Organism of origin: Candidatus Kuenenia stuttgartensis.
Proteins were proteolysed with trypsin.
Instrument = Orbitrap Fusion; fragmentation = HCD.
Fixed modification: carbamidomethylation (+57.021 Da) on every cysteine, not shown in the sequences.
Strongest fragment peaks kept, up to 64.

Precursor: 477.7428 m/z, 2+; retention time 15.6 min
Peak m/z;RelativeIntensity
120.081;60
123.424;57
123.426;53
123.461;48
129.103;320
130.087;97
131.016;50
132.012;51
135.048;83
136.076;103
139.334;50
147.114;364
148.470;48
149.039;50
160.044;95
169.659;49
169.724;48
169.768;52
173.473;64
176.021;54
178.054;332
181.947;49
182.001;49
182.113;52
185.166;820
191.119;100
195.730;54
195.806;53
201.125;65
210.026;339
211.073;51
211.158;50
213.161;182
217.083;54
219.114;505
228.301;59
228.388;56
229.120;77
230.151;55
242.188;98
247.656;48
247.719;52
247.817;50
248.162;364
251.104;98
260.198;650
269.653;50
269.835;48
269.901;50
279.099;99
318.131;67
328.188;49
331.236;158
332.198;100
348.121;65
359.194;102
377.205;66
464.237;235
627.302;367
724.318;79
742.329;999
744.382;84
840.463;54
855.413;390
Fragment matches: 742.329 is y6, 185.166 is a2, 855.413 is y7, 627.302 is y5, 147.114 is y1, 248.162 is y2, 129.103 is y1-H2O, 464.237 is y4, 213.161 is b2, 136.076 is imm. Y, 359.194 is y3-H2O, 279.099 is int. DY, 251.104 is int. YS, 130.087 is y1-NH3, 724.318 is y6-H2O, 229.120 is int. LD, 318.131 is int. SET, 377.205 is y3, 201.125 is int. LD-CO, 230.151 is y2-H2O, 217.083 is int. SE, 328.188 is b3
Match: VLDYSETK (99%)
Modified residues: none | Molecular formula: C42H67N9O16 | Precursor mass error: +0.5 ppm | Bonds covered: 7 of 7 | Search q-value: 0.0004 | Protein: Uncharacterized protein (acrA_1, Q1Q0Q1) | Protein positions: 314-321 | Organism: Kuenenia stuttgartiensis